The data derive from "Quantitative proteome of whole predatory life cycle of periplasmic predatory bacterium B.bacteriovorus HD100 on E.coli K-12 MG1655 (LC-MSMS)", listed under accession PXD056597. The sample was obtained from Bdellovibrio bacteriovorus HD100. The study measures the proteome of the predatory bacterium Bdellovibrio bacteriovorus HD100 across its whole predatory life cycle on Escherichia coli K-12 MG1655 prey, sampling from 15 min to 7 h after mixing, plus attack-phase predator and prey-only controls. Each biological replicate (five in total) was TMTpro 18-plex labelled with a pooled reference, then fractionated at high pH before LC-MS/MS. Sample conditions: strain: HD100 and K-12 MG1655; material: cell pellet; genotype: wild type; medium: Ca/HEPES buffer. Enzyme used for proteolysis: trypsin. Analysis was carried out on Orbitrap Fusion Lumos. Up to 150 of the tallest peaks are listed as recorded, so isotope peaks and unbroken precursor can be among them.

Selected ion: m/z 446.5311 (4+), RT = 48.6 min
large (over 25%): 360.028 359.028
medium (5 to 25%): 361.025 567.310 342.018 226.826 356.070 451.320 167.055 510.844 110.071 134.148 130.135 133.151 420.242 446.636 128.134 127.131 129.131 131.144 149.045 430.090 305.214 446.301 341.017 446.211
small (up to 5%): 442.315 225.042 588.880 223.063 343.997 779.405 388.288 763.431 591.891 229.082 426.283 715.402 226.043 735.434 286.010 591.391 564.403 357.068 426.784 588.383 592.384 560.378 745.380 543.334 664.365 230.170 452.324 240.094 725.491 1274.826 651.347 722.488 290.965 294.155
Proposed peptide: (+304.21)-DFPVHK(+304.21)K(+304.21)
Estimated confidence: 99%
Lower-ranked matches: none in contention
PTMs: a TMTpro tag on the N-terminus, a TMTpro tag on K6 and a TMTpro tag on K7
Chemical formula: C65[13C]21H138N14[15N]6O19
Precursor error: -1.2 ppm
Protein match: Probable GTP-binding protein EngB (engB, Q6MPP2)
Protein positions: 25-31
Order not shown by the fragments: none
Explained peaks:
- 110.071: H immonium
- 127.131: reporter ion
- 128.134: reporter ion
- 129.131: reporter ion
- 130.135: reporter ion
- 131.144: reporter ion
- 133.151: reporter ion
- 134.148: reporter ion
- 305.214: whole tag
- 420.242: b1
- 442.315: y2^2
- 451.320: y1
- 452.324: y1 isotope
- 510.844: y3^2
- 560.378: y4^2
- 567.310: b2
- 664.365: b3
- 735.434: a4
- 763.431: b4